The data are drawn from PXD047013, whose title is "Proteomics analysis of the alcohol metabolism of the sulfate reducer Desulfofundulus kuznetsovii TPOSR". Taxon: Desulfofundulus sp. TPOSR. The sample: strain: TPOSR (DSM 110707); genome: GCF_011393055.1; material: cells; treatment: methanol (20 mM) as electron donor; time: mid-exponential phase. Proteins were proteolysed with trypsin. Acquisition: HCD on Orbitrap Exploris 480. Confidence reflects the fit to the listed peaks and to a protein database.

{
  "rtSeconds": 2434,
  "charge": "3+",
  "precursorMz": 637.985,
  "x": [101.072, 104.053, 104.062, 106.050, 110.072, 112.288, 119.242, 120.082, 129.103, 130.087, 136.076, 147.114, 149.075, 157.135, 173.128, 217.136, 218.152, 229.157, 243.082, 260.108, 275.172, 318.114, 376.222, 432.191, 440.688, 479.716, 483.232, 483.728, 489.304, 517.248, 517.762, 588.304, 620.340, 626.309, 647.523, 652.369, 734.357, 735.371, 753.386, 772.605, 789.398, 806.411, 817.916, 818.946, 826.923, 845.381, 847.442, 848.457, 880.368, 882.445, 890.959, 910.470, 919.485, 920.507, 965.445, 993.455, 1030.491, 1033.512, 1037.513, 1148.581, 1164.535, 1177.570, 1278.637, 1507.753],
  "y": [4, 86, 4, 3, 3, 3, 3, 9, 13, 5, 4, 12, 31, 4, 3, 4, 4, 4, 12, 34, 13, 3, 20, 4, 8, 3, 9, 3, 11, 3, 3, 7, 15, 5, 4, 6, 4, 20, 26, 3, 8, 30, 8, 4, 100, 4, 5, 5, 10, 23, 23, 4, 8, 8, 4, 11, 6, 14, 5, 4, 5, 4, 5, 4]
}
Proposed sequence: MQFSDRDILADMLTGAK
Confidence: 0.99
Also possible: nothing close
PTMs: none
Molecular formula: C81H134N22O27S2
Theoretical neutral mass: 1910.9230 Da
Share of listed intensity explained: 71%
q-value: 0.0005
Neutral mass: 1910.933 Da
Ion assignments: 101.072 immonium Q; 104.053 immonium M; 120.082 immonium F; 129.103 y1-18; 130.087 y1-17; 147.114 y1; 218.152 y2; 243.082 b2-17; 260.108 b2; 275.172 y3; 318.114 int ADM; 376.222 y4; 440.688 b7^2; 489.304 y5; 620.340 y6; 735.371 y7; 753.386 y14^2; 806.411 y8; 817.916 y15-18^2; 826.923 y15^2; 880.368 b7; 882.445 y16-17^2; 890.959 y16^2; 919.485 y9; 993.455 b8; 1177.570 b10